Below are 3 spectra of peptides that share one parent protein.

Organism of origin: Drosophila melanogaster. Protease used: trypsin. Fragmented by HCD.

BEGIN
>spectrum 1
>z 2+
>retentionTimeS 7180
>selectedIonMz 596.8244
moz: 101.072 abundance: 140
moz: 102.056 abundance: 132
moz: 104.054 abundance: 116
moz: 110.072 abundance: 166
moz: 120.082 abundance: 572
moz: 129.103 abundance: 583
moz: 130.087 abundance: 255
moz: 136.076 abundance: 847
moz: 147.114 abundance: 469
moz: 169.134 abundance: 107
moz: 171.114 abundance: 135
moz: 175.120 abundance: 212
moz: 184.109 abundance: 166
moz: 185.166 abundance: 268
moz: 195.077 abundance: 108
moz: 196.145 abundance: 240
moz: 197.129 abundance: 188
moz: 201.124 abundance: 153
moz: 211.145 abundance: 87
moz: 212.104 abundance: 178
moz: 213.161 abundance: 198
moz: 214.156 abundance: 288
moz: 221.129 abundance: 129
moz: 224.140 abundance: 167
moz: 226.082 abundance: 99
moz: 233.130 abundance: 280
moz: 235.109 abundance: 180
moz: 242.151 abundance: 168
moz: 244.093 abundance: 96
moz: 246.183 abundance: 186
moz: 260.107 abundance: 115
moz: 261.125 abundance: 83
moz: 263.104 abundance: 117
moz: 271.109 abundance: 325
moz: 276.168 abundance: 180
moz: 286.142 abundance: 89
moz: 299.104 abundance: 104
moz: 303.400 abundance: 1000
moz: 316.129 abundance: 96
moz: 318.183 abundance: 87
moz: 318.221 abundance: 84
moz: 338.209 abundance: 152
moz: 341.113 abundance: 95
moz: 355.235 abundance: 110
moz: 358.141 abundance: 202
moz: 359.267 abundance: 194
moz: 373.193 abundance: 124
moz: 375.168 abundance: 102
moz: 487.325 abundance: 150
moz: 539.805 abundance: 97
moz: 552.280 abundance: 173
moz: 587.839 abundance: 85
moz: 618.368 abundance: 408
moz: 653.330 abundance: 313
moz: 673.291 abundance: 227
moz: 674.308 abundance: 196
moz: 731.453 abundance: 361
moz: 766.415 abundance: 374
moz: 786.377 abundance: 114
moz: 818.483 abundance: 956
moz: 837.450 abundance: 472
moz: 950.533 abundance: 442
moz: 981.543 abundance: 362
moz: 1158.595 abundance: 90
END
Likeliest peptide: NPYSLMQLVK (confident)
Peaks accounted for: 101.07 is imm. Q | 104.05 is imm. M | 129.10 is y1-H2O | 130.09 is y1-NH3 | 136.08 is imm. Y | 147.11 is y1 | 184.11 is a2 | 195.08 is b2-NH3 | 212.10 is b2 | 246.18 is y2 | 358.14 is b3-NH3 | 359.27 is y3 | 373.19 is internal-LMQ | 375.17 is b3 | 487.33 is y4 | 539.81 is y9^2 | 618.37 is y5 | 731.45 is y6 | 818.48 is y7 | 981.54 is y8

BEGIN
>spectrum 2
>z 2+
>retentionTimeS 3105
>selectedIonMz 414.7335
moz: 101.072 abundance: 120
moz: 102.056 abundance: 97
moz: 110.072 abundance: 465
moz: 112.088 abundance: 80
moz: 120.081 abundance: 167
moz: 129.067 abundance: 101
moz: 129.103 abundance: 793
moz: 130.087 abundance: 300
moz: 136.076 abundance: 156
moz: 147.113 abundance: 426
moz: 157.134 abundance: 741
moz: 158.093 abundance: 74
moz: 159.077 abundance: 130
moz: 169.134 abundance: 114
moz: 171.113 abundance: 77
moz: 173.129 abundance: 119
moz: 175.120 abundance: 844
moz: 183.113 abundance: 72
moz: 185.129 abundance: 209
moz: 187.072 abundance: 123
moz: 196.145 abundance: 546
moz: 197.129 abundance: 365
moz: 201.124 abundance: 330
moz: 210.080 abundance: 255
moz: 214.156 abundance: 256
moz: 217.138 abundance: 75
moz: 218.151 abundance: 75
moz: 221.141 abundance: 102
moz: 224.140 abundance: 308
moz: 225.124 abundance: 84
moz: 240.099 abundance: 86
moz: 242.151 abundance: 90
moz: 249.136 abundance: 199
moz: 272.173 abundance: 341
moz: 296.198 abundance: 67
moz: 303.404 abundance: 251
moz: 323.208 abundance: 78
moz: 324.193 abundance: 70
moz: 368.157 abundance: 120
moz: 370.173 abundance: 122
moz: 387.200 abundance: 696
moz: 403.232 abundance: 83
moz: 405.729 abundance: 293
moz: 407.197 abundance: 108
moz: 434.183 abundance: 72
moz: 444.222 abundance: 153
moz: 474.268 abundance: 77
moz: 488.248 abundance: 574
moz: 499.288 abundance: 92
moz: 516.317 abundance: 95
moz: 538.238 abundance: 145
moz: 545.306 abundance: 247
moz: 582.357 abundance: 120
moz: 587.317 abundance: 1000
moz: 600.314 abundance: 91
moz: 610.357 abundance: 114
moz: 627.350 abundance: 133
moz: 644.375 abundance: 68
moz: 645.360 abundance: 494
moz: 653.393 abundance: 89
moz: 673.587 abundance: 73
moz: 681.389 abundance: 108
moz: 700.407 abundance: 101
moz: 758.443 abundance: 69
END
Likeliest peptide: QLVTPDR (confident)
Peaks accounted for: 101.07 is a1 | 112.09 is imm. R-NH3 | 158.09 is y1-NH3 | 175.12 is y1 | 214.16 is a2 | 224.14 is b2-H2O | 225.12 is b2-NH3 | 242.15 is b2 | 323.21 is b3-H2O | 324.19 is b3-NH3 | 370.17 is y3-NH3 | 387.20 is y3 | 405.73 is parent-H2O^2 | 488.25 is y4 | 587.32 is y5 | 700.41 is y6

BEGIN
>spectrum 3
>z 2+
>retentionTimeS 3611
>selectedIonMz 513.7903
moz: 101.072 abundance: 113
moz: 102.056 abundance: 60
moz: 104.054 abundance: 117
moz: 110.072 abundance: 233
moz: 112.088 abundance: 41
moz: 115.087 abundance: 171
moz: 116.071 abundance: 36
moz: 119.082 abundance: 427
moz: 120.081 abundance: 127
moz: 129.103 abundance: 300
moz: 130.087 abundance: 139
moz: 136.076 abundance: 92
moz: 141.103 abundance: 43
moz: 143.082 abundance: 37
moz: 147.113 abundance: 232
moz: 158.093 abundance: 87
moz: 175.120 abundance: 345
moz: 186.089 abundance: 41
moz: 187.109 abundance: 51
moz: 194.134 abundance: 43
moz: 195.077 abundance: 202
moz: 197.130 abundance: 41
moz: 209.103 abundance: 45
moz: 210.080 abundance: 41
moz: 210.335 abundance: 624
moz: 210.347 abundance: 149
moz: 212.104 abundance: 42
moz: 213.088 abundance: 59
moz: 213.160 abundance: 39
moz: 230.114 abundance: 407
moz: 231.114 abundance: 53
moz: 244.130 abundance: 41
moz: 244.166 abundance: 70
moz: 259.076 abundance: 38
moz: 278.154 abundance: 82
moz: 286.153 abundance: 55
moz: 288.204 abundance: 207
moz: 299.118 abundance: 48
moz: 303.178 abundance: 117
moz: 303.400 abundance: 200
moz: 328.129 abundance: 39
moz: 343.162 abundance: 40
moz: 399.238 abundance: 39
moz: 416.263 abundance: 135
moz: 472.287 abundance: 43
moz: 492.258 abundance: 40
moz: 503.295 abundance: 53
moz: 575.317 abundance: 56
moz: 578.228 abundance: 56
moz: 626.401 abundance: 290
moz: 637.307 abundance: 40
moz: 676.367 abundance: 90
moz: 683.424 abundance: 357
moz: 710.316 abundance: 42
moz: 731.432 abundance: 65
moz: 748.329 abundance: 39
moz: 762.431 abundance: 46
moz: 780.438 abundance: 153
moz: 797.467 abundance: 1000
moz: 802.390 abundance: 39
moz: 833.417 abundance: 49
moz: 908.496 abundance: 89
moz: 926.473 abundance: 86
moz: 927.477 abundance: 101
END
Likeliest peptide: TQNGPLLQR (confident)
Peaks accounted for: 101.07 is imm. Q | 112.09 is imm. R-NH3 | 158.09 is y1-NH3 | 175.12 is y1 | 212.10 is b2-H2O | 213.09 is b2-NH3 | 230.11 is b2 | 286.15 is y2-NH3 | 303.18 is y2 | 399.24 is y7^2 | 416.26 is y3 | 626.40 is y5 | 683.42 is y6 | 780.44 is y7-NH3 | 797.47 is y7 | 908.50 is y8-NH3

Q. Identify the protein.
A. Small ribosomal subunit protein mS29 (mRpS29, Q9W253).

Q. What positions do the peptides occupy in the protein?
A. TQNGPLLQR (187-195), QLVTPDR (277-283), NPYSLMQLVK (381-390).

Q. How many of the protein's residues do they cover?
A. 7% of the sequence (26 out of 392 residues).